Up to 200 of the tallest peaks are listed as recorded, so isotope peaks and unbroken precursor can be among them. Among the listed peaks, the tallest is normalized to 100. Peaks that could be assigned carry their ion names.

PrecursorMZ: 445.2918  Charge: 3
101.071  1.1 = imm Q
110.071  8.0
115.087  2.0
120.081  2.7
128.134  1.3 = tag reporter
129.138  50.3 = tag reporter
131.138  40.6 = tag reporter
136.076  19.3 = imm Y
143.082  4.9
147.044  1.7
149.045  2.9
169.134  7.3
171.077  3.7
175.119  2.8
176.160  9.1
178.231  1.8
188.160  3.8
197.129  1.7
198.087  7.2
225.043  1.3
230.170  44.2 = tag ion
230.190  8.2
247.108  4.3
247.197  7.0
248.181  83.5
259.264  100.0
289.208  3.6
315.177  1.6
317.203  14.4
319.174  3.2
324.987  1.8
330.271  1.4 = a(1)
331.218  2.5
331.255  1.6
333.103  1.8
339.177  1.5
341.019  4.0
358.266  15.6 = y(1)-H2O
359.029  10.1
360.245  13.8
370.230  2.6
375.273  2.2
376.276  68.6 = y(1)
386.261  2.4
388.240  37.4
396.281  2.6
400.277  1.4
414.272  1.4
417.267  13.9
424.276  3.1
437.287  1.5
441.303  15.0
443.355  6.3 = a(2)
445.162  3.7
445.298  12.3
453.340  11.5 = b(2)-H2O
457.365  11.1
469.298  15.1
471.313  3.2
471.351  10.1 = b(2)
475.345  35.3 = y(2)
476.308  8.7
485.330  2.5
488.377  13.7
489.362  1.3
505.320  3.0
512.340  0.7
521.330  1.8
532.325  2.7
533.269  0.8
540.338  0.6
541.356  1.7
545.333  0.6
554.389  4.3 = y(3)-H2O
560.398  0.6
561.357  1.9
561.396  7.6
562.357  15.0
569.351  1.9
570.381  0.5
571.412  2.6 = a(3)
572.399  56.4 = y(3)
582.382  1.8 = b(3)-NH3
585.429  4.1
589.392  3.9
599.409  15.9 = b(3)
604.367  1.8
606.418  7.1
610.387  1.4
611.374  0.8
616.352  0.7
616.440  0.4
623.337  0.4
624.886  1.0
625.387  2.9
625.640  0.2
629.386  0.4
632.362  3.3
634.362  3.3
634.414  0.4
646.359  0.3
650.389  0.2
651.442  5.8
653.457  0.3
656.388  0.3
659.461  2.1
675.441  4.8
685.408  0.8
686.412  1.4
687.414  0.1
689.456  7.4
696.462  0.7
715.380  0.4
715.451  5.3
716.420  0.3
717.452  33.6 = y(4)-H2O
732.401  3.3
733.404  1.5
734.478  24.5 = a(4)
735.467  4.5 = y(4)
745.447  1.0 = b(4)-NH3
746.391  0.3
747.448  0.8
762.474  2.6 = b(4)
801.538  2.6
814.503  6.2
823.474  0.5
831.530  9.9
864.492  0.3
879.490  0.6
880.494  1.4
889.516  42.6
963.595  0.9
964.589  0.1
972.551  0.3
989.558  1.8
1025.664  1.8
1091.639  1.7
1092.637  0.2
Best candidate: K(+229.16)LQYPVK(+229.16)
Est. probability: 0.50
Alternatives: (+229.16)-KLQYPVK(+229.16) (0.25)
Positional isomers that this scan does not fully resolve.

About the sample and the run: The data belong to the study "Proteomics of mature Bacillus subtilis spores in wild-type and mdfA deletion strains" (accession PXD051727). Biological source: Bacillus subtilis PY79. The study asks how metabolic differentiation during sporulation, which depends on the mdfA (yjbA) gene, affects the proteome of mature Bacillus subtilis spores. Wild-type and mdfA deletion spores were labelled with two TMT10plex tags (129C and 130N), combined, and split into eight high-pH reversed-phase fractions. Conditions of this sample: strain: PY79; material: mature spores; extract: high pH reversed-phase peptide fraction; fraction: 5. Digestion: trypsin. Recorded on Orbitrap Fusion.